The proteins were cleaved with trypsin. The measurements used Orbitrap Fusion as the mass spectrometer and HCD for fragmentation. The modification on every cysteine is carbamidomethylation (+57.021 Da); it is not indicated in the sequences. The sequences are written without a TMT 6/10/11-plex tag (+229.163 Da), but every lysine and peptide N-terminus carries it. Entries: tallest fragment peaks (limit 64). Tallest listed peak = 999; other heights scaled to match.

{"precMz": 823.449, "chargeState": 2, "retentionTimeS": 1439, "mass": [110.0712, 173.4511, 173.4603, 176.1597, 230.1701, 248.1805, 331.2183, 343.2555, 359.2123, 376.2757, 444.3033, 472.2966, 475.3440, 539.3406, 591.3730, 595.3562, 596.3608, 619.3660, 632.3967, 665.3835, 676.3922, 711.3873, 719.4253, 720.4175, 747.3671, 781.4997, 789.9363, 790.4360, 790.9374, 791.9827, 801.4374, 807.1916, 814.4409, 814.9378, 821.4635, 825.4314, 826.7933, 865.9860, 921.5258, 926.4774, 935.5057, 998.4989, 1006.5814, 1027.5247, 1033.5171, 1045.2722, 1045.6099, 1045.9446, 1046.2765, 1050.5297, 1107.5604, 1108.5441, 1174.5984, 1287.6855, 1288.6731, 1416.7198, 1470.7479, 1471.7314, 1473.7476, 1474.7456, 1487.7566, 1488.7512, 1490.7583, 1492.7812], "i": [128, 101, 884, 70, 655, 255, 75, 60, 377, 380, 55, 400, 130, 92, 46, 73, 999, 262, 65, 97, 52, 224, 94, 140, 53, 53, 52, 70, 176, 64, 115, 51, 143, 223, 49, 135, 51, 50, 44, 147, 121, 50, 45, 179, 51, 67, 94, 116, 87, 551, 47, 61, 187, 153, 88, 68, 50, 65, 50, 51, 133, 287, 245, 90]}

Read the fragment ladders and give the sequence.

In neutral form, the 2+ precursor at m/z 823.449 has a mass of 1644.883 Da.

From a start of water plus a proton (19.018), the y ions read from the C-terminal end:
y1 376.2757: +357.2579 = K(+229.16)
y2 539.3406: +163.0649 = Y
y3 596.3608: +57.0202 = G
y4 711.3873: +115.0265 = a mass that would fit D
y5 825.4314: +114.0441 = N
y6 926.4774: +101.0460 = T
y7 1027.5247: +101.0473 = T
y8 1174.5984: +147.0737 = F
y9 1287.6855: +113.0871 = L/I
Interval from the last y ion to the full peptide (MH+): 358.21 = E with the terminal +229.16

The b-ion series, read from the N-terminus, with a start of 1.007 (one proton):
b1 359.2123: +358.2050 = E with the terminal +229.16
b2 472.2966: +113.0843 = L/I
b3 619.3660: +147.0694 = F
b4 720.4175: +101.0515 = T
b5 821.4635: +101.0460 = T
b6 935.5057: +114.0422 = N
b7 1050.5297: +115.0240 = a mass that would fit D
b8 1107.5604: +57.0307 = G
(MH+ - H2O) less the final b ion: 520.32 = a gap that may be K(+229.16) + Y (this step gives no order)

Combined: ELFTTN[115.0240 Da]GYK. These steps give only the mass of each gap. L stands for leucine or isoleucine, which have the same mass.

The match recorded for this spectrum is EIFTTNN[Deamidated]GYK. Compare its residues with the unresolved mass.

The gap of 115.0240 is N[Deamidated], calculated 115.027.
The peptide's calculated mass is 1644.876 Da.

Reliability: almost certain, 99%
Peak labels:
cleaved tag 230.1701
a1 331.2183
b1 359.2123
y1 376.2757
a2 444.3033
b2 472.2966
y2 539.3406
a3 591.3730
y3 596.3608
b3 619.3660
y4 711.3873
b4 720.4175
p-H2O++ 814.4409
p-NH3++ 814.9378
b5 821.4635
y5 825.4314
y6 926.4774
b6 935.5057
y7 1027.5247
b7-NH3 1033.5171
b7 1050.5297
b8 1107.5604
y8 1174.5984
y9 1287.6855